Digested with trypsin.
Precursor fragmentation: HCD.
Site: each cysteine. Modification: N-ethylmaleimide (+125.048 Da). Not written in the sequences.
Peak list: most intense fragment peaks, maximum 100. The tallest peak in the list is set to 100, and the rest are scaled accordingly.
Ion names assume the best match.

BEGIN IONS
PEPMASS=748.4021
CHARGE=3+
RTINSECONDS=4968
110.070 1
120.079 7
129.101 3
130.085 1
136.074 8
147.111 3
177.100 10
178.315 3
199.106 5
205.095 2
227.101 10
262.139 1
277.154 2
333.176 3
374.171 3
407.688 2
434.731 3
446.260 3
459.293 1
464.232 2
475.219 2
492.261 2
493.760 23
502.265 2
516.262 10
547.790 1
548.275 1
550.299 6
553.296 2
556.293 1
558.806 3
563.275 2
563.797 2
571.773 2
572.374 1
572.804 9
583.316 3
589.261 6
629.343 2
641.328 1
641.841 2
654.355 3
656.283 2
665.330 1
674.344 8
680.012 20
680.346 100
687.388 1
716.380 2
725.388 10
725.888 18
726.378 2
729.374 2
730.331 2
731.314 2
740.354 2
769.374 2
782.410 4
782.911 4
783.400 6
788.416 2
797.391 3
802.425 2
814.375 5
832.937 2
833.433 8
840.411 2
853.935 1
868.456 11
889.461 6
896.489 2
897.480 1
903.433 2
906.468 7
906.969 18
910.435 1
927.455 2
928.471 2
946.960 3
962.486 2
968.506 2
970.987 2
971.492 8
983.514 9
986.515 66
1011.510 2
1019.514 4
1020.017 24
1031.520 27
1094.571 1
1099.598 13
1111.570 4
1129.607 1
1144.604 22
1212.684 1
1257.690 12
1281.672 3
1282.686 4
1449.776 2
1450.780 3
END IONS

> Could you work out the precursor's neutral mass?
Subtract 1.00728 from the m/z and multiply the result by 3: 2242.184 Da.

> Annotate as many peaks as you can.
147.111	y1
459.293	y4
572.374	y5
802.425	y7
889.461	y8
986.515	y9
493.760	y9²⁺
1099.598	y10
550.299	y10²⁺
1212.684	y11
896.489	y16²⁺
553.296	b5
277.154	b5²⁺
868.456	b8
434.731	b8²⁺
1031.520	b9
516.262	b9²⁺
1144.604	b10
572.804	b10²⁺
1257.690	b11
629.343	b11²⁺
129.101	y1-H2O
130.085	y1-NH3
968.506	y9-H2O
788.416	y14-H2O²⁺
563.797	b10-H2O²⁺
656.283	int PSDDIQ
120.079	immonium F
136.074	immonium Y

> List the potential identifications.
KPEPTPFAYILPSDDIQLAK
Probability correct: 90%
Alternative assignments: KPEPTPFAYILPSDDLQLAK (prob. 5%)

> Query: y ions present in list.
y1, y4, y5, y7, y8, y9, y10, y11 and y16.

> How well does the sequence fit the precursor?
The calculated m/z equals 748.4035; accordingly, the error equals -1.8 ppm.